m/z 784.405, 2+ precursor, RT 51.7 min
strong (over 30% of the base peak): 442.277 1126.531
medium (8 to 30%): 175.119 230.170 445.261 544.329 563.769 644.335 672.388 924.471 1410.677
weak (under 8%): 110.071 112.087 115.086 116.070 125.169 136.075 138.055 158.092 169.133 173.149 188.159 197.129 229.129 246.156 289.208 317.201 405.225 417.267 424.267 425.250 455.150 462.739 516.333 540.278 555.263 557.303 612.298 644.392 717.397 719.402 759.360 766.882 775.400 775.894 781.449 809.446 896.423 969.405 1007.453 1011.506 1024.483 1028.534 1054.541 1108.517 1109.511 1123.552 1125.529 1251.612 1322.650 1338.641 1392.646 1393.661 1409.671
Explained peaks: 175.119 is y1 +R | 246.156 is y2 +A | 442.277 is y4 +PV | 557.303 is y5 +D | 644.335 is y6 +S | 759.360 is y7 +D | 896.423 is y8 +H | 1024.483 is y9 +Q | 1123.552 is y10 +V | 1251.612 is y11 +Q | 317.201 is b1 +[TMT6plex]-S | 445.261 is b2 +Q | 544.329 is b3 +V | 672.388 is b4 +Q | 809.446 is b5 +H | 924.471 is b6 +D | 462.739 is b6(2+) | 1011.506 is b7 +S | 1126.531 is b8 +D | 563.769 is b8(2+) | 612.298 is b9(2+) +P | 1322.650 is b10 +V | 158.092 is y1-NH3 | 229.129 is y2-NH3 | 424.267 is y4-H2O | 425.250 is y4-NH3 | 540.278 is y5-NH3 | 1007.453 is y9-NH3 | 1108.517 is b8-H2O | 1109.511 is b8-NH3 | 289.208 is a1 | 417.267 is a2 | 516.333 is a3 | 644.392 is a4 | 781.449 is a5 | 775.400 is precursor-H2O(2+) | 775.894 is precursor-NH3(2+) | 169.133 is internal PV-CO | 197.129 is internal PV | 455.150 is internal HDSD | 110.071 is immonium H | 112.087 is immonium R-NH3 | 230.170 is tag ion
First choice: [TMT6plex]-SQVQHDSDPVAR (prob. 0.99)
Theoretical neutral mass: 1566.7953 Da
Matched intensity: 85%
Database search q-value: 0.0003

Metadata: The sample comes from Synechococcus elongatus PCC 7942 = FACHB-805. The sample: strain: PCC 7942; time: dawn; extract: insoluble pellet fraction. Proteins were proteolysed with trypsin. Recorded with HCD fragmentation (instrument: Orbitrap Fusion Lumos).